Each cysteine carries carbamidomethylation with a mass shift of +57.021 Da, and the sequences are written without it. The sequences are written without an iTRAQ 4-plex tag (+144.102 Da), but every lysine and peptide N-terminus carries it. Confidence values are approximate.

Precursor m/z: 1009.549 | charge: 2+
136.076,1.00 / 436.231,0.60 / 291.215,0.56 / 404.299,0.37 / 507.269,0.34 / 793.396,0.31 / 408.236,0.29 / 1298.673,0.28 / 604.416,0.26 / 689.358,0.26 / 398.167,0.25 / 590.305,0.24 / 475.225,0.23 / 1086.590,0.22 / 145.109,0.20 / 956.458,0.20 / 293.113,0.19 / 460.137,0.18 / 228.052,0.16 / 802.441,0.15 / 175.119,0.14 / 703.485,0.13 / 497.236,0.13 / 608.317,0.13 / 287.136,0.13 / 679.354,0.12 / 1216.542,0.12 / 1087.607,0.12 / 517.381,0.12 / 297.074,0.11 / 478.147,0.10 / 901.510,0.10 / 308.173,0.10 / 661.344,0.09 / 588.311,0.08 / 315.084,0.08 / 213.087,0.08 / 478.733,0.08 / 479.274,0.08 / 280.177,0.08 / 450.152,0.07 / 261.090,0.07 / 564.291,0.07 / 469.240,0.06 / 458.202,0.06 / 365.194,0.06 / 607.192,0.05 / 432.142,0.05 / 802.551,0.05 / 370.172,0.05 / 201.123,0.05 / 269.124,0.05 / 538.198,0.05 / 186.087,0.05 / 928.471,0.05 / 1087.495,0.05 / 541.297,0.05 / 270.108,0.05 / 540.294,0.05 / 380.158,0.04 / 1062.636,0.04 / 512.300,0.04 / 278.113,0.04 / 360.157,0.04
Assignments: 291.215 -> y1 | 404.299 -> y2 | 517.381 -> y3 | 604.416 -> y4 | 703.485 -> y5 | 802.551 -> y6 | 1062.636 -> y8 | 308.173 -> b1 | 365.194 -> b2 | 436.231 -> b3 | 507.269 -> b4 | 608.317 -> b5 | 679.354 -> b6 | 793.396 -> b7 | 956.458 -> b8 | 1087.495 -> b9 | 1216.542 -> b10 | 590.305 -> b5-H2O | 661.344 -> b6-H2O | 280.177 -> a1 | 408.236 -> a3 | 479.274 -> a4 | 928.471 -> a8 | 186.087 -> int AN | 201.123 -> int SL | 261.090 -> int ME | 269.124 -> int TAN-H2O | 278.113 -> int NY | 287.136 -> int TAN | 360.157 -> int MEV | 538.198 -> int NYME | 136.076 -> Y immonium | 145.109 -> cleaved tag
Suggested sequence: YGAATANYMEVVSLLK
ID confidence: 99%
Alternative assignments: none
Mods: only the fixed ones; Molecular formula: C86[13C]6H148N20[15N]2O26S; Calculated monoisotopic mass: 2017.0798 Da; Bonds covered: 15 of 15; Taxon: Mus musculus; Precursor neutral mass: 2017.083 Da; Order not fixed by the main ion series: none

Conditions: Sample from Mus musculus. Sample details: material: sperm; itraq mix: Cmtm4 knockout and wild type. The protein sample was treated with trypsin for digestion. Instrument for these spectra: Q Exactive.